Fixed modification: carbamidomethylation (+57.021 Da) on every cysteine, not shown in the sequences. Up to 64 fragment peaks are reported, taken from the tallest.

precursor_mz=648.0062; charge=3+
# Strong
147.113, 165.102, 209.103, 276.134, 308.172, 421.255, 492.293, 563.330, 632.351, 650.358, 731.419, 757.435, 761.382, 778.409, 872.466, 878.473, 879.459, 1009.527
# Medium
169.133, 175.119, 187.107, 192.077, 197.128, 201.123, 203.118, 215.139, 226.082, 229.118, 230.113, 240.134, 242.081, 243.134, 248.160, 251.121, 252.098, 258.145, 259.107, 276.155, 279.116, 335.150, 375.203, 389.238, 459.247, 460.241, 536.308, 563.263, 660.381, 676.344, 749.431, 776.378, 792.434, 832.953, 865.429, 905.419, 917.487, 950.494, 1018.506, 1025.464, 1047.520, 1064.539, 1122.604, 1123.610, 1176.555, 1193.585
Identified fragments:
y1 +K	147.113
y2 +E	276.155
y3 +L	389.238
y4 +F	536.308
y6 +QN	778.409
y7 +T	879.459
y8 +A	950.494
y9 +N	1064.539
y10 +E	1193.585
y14^2	761.382
b2 +AH	209.103
b3 +V	308.172
b4 +L	421.255
b5 +A	492.293
b6 +A	563.330
b7 +S	650.358
b8 +V	749.431
b9 +E	878.473
y2-H2O	258.145
y10-NH3	1176.555
b7-H2O	632.351
b8-H2O	731.419
internal-SV	187.107
internal-VE-CO	201.123
internal-LE-CO	215.139
internal-VE	229.118
internal-TQ	230.113
internal-LE	243.134
internal-NFL	375.203
Leading candidate: AHVLAASVENATQNFLEK [0.98]
Error: +0.6 ppm | Explained intensity: 55% | Cleavages seen: 15 of 17 | Order not fixed by the main ion series: A1-H2, Q13-N14

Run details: The sample originates from Dicentrarchus labrax. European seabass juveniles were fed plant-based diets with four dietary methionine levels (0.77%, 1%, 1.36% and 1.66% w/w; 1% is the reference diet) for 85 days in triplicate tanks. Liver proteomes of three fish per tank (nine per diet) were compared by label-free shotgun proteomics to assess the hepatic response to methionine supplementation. Conditions of this sample: material: liver; time: 85 days of feeding. The protease here was trypsin. Measurements were performed with Q Exactive as the instrument.